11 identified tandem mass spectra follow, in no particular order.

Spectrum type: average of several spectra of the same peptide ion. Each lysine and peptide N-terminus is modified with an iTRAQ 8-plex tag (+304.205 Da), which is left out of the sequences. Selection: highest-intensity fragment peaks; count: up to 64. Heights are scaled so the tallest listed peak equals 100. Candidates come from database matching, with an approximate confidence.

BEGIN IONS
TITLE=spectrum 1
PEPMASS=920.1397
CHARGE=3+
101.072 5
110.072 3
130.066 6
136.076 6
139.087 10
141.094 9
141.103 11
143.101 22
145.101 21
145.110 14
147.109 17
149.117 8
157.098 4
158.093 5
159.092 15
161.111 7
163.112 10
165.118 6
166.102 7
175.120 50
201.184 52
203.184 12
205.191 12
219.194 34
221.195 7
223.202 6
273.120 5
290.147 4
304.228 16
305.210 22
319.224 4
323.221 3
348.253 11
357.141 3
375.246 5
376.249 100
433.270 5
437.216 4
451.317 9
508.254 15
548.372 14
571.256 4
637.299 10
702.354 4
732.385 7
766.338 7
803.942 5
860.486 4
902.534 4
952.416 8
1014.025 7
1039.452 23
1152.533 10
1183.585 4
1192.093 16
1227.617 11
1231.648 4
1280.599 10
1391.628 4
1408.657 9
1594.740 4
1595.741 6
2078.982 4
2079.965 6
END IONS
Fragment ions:
175.12  y1
290.15  y2
437.22  y3
508.25  y4
637.30  y5
766.34  y6
952.42  y7
1039.45  y8
1152.53  y9
1280.60  y10
1408.66  y11
1594.74  y12
1014.03  y13 2+
1192.09  y17 2+
376.25  b1
732.39  b5
803.94  b9 2+
860.49  b10 2+
158.09  y1-NH3
273.12  y2-NH3
1391.63  y11-NH3
1183.59  y17-NH3 2+
348.25  a1
357.14  int. PGSD
101.07  imm(Q)
159.09  imm(W)
305.21  tag ion
1595.74  y12 iso1
Call: APGSDKWQQISWEEAFDR [very strong]
Formula: C110[13C]14H184N32[15N]2O37 | Explained intensity: 50% | Source protein: Formate dehydrogenase-O major subunit (fdoG, P32176) | Protein positions: 115-132 | Residues whose order the peaks leave open: P2-D5

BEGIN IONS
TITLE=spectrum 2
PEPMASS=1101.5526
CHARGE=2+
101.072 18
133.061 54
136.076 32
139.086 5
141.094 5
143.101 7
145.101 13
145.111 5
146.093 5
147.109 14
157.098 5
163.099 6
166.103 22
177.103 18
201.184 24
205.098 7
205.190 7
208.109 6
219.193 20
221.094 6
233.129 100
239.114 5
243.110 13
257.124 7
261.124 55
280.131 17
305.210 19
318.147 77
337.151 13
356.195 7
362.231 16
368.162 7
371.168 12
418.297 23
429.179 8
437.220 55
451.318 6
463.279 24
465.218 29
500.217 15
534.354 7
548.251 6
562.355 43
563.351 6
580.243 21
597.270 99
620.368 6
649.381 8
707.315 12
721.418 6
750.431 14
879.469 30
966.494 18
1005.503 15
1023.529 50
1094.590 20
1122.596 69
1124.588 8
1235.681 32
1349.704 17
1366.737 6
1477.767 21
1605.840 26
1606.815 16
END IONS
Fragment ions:
133.06  y1
280.13  y2
337.15  y3
500.22  y4
597.27  y5
362.23  b1
463.28  b2
562.36  b3
649.38  b4
750.43  b5
879.47  b6
966.49  b7
1023.53  b8
1122.60  b9
1235.68  b10
1349.70  b11
1477.77  b12
1605.84  b13
580.24  y5-NH3
1005.50  b8-H2O
534.35  a3
1094.59  a9
157.10  int. GV
177.10  int. GF-CO
205.10  int. GF
221.09  int. YG
233.13  int. PY-CO
243.11  int. NQ
257.12  int. QQ
261.12  int. PY
318.15  int. PYG
356.20  int. LNQ
368.16  int. YGF
371.17  int. NQQ
465.22  int. PYGF
101.07  imm(Q)
136.08  imm(Y)
305.21  tag ion
563.35  b3 iso1
Call: GTVSTESGVLNQQPYGFN [very strong]
Formula: C89[13C]7H148N25[15N]O33 | Explained intensity: 78% | Source protein: Peroxiredoxin OsmC (osmC, P0C0L2) | Protein positions: 20-37 | Residues whose order the peaks leave open: none

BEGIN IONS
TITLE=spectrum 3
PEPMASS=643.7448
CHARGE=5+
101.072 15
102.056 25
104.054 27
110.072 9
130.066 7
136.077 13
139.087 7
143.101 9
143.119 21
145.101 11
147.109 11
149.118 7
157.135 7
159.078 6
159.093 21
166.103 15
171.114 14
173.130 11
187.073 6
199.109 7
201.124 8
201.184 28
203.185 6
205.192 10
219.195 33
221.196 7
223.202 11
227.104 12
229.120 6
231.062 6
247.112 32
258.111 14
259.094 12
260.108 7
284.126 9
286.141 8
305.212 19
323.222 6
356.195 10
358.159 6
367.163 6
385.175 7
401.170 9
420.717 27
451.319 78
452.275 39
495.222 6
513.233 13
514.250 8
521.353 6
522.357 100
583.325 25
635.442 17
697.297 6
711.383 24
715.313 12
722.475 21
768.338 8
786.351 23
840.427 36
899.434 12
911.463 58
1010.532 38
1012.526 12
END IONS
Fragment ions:
451.32  y1
522.36  y2
635.44  y3
722.48  y4
583.33  b2
711.38  b3
840.43  b4
911.46  b5
1010.53  b6
143.12  int. AV-CO
159.08  int. GT
171.11  int. AV
173.13  int. SI-CO
187.07  int. EG
199.11  int. PE-CO
201.12  int. SI
227.10  int. PE
229.12  int. LD
231.06  int. DD
258.11  int. QE
260.11  int. MQ
284.13  int. PEG
286.14  int. GLD
385.18  int. PEGT
401.17  int. GLDD
513.23  int. PEGTGA
101.07  imm(Q)
102.06  imm(E)
104.05  imm(M)
305.21  tag ion
Call: FMQEAVPEGTGAMAAIIGLDDASIAK [strong]
Formula: C127[13C]14H232N34[15N]2O44S2 | Explained intensity: 59% | Source protein: Malonyl CoA-acyl carrier protein transacylase (fabD, P0AAI9) | Protein positions: 120-145 | Residues whose order the peaks leave open: F1-M2, P7-A22

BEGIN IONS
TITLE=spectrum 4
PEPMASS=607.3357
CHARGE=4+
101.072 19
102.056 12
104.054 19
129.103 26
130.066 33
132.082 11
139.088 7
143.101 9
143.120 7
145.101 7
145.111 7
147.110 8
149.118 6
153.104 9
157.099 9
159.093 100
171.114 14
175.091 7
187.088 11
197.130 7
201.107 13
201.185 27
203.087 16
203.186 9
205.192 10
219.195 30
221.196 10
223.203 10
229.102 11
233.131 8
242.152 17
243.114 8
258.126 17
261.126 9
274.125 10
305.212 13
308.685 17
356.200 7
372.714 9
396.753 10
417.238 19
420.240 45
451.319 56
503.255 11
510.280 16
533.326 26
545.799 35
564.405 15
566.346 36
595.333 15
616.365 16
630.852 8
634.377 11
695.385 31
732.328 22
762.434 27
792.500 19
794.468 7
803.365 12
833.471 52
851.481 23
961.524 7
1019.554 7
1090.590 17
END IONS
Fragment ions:
451.32  y1
566.35  y2
695.39  y3
794.47  y4
851.48  y5
420.24  b1
533.33  b2
634.38  b3
762.43  b4
833.47  b5
1019.55  b6
1090.59  b7
417.24  y5-H2O 2+
616.37  b3-H2O
129.10  int. GV-CO
143.12  int. AV-CO
157.10  int. GV
171.11  int. AV
175.09  int. AM-CO
203.09  int. AM
242.15  int. AVA
258.13  int. AW
274.13  int. AMA
101.07  imm(Q)
102.06  imm(E)
104.05  imm(M)
159.09  imm(W)
305.21  tag ion
Call: DLTQAWAVAMALGVEDK [very strong]
Formula: C94[13C]14H176N26[15N]2O32S | Explained intensity: 59% | Source protein: Thiol:disulfide interchange protein DsbA (dsbA, P0AEG4) | Protein positions: 90-106 | Residues whose order the peaks leave open: V8-L12

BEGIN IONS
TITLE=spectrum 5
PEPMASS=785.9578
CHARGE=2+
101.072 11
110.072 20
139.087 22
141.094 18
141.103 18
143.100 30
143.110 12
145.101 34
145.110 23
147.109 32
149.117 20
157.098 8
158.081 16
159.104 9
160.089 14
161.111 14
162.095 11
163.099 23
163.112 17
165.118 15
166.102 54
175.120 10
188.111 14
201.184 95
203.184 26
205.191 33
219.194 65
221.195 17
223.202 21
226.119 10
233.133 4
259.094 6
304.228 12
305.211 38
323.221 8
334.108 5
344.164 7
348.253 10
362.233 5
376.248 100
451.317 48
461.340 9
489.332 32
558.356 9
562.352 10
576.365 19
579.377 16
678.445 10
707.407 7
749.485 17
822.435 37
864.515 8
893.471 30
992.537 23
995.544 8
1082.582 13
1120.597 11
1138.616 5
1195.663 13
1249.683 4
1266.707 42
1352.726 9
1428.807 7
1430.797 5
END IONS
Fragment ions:
451.32  y1
579.38  y2
678.45  y3
749.49  y4
864.52  y5
995.54  y6
1082.58  y7
1195.66  y8
376.25  b1
489.33  b2
576.37  b3
707.41  b4
822.44  b5
893.47  b6
992.54  b7
1120.60  b8
562.35  y2-NH3
558.36  b3-H2O
348.25  a1
461.34  a2
334.11  int. SMD
101.07  imm(Q)
305.21  tag ion
Call: ALSMDAVQK [very strong]
Formula: C54[13C]14H119N17[15N]2O20S | Explained intensity: 37% | Residues whose order the peaks leave open: none

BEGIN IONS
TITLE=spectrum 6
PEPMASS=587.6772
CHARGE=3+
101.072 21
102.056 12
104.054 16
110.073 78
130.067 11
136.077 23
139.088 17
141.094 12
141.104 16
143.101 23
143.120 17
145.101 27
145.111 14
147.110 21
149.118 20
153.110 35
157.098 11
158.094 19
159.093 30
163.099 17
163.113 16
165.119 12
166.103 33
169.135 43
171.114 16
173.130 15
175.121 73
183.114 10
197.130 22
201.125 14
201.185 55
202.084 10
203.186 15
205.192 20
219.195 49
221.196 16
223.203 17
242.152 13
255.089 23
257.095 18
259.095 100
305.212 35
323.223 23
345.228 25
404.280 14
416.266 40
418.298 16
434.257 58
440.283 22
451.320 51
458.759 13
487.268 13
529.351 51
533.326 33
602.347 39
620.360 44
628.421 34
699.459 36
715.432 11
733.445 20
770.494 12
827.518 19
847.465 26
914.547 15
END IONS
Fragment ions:
175.12  y1
345.23  y3
416.27  y4
529.35  y5
628.42  y6
699.46  y7
770.49  y8
827.52  y9
914.55  y10
434.26  b1
533.33  b2
620.36  b3
733.45  b4
158.09  y1-NH3
602.35  b3-H2O
715.43  b4-H2O
242.15  int. AAV
102.06  imm(E)
305.21  tag ion
Call: EVSLNSGAAVLAGLR [very strong]
Formula: C69[13C]7H133N22[15N]O24 | Explained intensity: 35% | Source protein: D-alanine--D-alanine ligase B (ddlB, P07862) | Protein positions: 17-31 | Residues whose order the peaks leave open: G13-L14

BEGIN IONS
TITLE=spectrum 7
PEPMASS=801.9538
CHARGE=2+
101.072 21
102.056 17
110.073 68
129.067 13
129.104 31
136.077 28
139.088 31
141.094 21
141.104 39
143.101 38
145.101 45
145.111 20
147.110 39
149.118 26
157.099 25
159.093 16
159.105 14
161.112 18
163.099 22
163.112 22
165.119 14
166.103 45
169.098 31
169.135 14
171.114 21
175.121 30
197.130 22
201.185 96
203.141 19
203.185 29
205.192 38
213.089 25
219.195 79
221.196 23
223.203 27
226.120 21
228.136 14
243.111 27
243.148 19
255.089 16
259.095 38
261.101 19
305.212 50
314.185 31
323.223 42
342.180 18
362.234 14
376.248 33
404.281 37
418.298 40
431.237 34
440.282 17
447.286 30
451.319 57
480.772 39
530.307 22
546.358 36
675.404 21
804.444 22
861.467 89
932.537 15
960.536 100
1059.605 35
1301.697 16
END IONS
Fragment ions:
203.14  y2
376.25  b1
447.29  b2
546.36  b3
675.40  b4
804.44  b5
861.47  b6
960.54  b7
1059.61  b8
1301.70  b12
932.54  a7
102.06  imm(E)
305.21  tag ion
Call: AAVEEGVVAGGGVAL [very strong]
Formula: C63[13C]7H119N18[15N]O23 | Explained intensity: 24% | Source protein: Chaperonin GroEL (groEL, P0A6F5) | Protein positions: 405-419 | Residues whose order the peaks leave open: A9-G12, A14-L15

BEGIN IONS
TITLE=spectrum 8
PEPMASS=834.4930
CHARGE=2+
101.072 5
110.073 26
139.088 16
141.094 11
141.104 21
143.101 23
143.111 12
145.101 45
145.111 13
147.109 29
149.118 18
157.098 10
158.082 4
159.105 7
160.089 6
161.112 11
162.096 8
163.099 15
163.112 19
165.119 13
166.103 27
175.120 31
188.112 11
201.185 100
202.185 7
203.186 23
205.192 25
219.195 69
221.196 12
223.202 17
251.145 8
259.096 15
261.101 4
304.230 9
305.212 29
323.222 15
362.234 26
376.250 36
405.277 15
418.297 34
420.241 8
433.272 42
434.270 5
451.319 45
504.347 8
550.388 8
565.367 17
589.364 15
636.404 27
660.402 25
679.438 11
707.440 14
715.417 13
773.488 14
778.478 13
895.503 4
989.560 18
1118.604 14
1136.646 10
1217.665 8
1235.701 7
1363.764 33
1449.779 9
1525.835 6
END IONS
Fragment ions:
451.32  y1
550.39  y2
679.44  y3
895.50  y5
1136.65  y8
1235.70  y9
362.23  b1
433.27  b2
589.36  b4
660.40  b5
773.49  b6
989.56  b8
1118.60  b9
1217.67  b10
405.28  a2
504.35  a3
305.21  tag ion
434.27  b2 iso1
Call: GAVGALTDEVK [very strong]
Formula: C59[13C]14H126N18[15N]2O23 | Explained intensity: 25% | Source protein: Lactaldehyde reductase (fucO, P0A9S1) | Protein positions: 16-26 | Residues whose order the peaks leave open: T7-D8

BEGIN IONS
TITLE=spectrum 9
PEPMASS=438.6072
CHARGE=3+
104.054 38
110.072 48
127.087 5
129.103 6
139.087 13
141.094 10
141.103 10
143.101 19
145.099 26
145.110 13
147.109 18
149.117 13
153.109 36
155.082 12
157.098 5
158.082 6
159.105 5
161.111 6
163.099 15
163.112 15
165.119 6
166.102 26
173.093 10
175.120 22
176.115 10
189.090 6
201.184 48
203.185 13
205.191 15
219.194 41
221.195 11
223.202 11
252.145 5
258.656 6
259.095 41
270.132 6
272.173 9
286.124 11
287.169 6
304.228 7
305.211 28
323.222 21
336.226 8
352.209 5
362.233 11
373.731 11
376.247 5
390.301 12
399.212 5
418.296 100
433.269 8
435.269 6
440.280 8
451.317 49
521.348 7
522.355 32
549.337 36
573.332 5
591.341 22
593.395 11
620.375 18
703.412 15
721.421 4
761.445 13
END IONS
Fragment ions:
451.32  y1
522.36  y2
593.40  y3
418.30  b1
549.34  b2
620.38  b3
721.42  b4
703.41  b4-H2O
390.30  a1
104.05  imm(M)
305.21  tag ion
Call: IMATAAK [very strong]
Formula: C44[13C]14H104N14[15N]2O15S | Explained intensity: 32% | Source protein: Lactaldehyde dehydrogenase (aldA, P25553) | Protein positions: 237-243 | Residues whose order the peaks leave open: none

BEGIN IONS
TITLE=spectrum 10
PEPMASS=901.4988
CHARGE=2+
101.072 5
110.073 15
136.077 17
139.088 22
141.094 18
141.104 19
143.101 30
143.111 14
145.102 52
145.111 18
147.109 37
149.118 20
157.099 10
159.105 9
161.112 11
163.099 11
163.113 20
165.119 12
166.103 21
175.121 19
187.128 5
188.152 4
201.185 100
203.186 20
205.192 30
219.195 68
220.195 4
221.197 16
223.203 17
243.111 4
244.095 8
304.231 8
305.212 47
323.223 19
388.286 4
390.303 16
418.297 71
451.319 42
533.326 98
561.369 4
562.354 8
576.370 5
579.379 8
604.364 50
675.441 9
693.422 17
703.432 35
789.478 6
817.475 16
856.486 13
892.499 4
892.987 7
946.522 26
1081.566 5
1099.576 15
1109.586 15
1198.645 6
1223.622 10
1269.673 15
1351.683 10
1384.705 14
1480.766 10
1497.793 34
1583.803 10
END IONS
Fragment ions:
451.32  y1
579.38  y2
693.42  y3
856.49  y4
1099.58  y6
1198.65  y7
1269.67  y8
1384.71  y9
418.30  b1
533.33  b2
604.36  b3
703.43  b4
817.48  b5
946.52  b6
1109.59  b7
1223.62  b8
1351.68  b9
561.37  y2-H2O
562.35  y2-NH3
1081.57  y6-H2O
390.30  a1
576.37  a3
675.44  a4
789.48  a5
892.50  p-H2O 2+
892.99  p-NH3 2+
101.07  imm(Q)
136.08  imm(Y)
305.21  tag ion
Call: IDAVNEYNQK [very strong]
Formula: C65[13C]14H128N20[15N]2O25 | Explained intensity: 45% | Source protein: Protein YdgA (ydgA, P77804) | Protein positions: 200-209 | Residues whose order the peaks leave open: none

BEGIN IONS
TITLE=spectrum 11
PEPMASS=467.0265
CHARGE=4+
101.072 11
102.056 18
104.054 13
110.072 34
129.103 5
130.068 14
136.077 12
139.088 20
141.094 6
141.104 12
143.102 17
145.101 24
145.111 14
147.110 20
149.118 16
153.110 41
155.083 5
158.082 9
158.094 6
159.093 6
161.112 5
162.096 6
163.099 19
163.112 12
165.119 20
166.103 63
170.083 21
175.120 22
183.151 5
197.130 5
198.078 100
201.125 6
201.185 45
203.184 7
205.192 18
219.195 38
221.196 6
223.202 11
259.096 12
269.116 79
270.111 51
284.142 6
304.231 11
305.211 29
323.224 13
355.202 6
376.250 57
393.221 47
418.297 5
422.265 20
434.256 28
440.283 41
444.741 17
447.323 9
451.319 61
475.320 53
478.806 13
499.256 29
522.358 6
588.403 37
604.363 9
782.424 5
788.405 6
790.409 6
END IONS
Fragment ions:
451.32  y1
782.42  y4
376.25  b1
475.32  b2
588.40  b3
447.32  a2
102.06  imm(E)
305.21  tag ion
Call: AVLLPGDLSDEK [strong]
Formula: C69[13C]14H141N19[15N]2O26 | Explained intensity: 20% | Source protein: Uncharacterized oxidoreductase YghA (yghA, P0AG84) | Protein positions: 102-113 | Residues whose order the peaks leave open: L4-L8, S9-E11

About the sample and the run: Derived from Escherichia coli. Fragmentation = HCD.